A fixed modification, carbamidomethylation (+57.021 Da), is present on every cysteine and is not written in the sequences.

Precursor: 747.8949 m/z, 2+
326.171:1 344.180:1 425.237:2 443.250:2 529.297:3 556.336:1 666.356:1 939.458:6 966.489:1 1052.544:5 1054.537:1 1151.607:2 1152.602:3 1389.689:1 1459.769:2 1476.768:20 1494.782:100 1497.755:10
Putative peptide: EK[hydroxyisobutyryl]VLGTDHPDVAK
How sure: 35%
Precursor neutral mass: 1493.775 Da
Fragment annotation:
m/z 326.17: b2-H2O+
m/z 344.18: b2+
m/z 425.24: b3-H2O+
m/z 443.25: b3+
m/z 529.30: y5+
m/z 556.34: b4+
m/z 666.36: y6+
m/z 939.46: y9+
m/z 966.49: b8+
m/z 1052.54: y10+
m/z 1151.61: y11+
m/z 1494.78: parent+

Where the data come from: Biological source: Mus musculus. Sample details: material: kidney. The sample was digested using trypsin. Which instrument? timsTOF Pro. Fragment peaks have been charge-reduced to 1+ wherever their charge could be determined.